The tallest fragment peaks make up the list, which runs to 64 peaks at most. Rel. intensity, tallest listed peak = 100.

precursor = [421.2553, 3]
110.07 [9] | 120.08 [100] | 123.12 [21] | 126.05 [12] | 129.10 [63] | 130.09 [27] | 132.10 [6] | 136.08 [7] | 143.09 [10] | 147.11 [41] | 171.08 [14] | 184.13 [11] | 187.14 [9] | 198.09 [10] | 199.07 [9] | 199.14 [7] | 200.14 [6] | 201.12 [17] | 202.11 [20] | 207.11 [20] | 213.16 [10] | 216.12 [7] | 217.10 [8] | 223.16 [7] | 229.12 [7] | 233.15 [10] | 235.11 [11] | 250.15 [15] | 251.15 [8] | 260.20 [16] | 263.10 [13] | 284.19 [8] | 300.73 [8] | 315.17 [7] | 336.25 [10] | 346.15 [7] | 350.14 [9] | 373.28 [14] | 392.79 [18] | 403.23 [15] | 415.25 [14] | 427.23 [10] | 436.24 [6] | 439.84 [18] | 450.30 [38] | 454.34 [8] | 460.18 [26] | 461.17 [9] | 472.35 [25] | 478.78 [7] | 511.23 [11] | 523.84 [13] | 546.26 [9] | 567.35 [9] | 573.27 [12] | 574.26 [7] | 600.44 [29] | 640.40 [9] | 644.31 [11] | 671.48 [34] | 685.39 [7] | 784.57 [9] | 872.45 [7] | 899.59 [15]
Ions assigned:
y1 +K 147.11
y2 +L 260.20
y3 +L 373.28
y3²⁺ 187.14
y4 +V 472.35
y5 +K 600.44
y5²⁺ 300.73
y6 +A 671.48
y6²⁺ 336.25
y7 +L 784.57
y7²⁺ 392.79
y8 +D 899.59
y8²⁺ 450.30
y9²⁺ +F 523.84
y10²⁺ +S 567.35
y1-H2O 129.10
y1-NH3 130.09
y4-H2O 454.34
b2-H2O 198.09
b2-NH3 199.07
b4-H2O 460.18
b4-NH3 461.17
b5-H2O 573.27
b6-H2O 644.31
b8-NH3 872.45
b8-H2O²⁺ 436.24
prec-H2O³⁺ 415.25
int(AK) 200.14
int(DL-CO) 201.12
int(SF-CO) 207.11
int(VL) 213.16
int(SF-H2O) 217.10
int(DL) 229.12
int(SF) 235.11
int(FD) 263.10
int(SFD) 350.14
F immonium 120.08
Potential peptides: {"QSFDLAKVLLK": "secure, 99%"}
Elemental formula: C59H100N14O16; Calculated mass: 1260.7442 Da; Matched intensity: 71%; Order not shown by the fragments: none

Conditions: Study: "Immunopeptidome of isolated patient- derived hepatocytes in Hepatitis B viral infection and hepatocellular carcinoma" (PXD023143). The sample comes from Homo sapiens. Sample conditions: extract: HLA-I bound peptides (immunoprecipitation). The workflow contained no protease digestion step. Acquisition details: instrument Orbitrap Fusion Lumos, fragmentation HCD.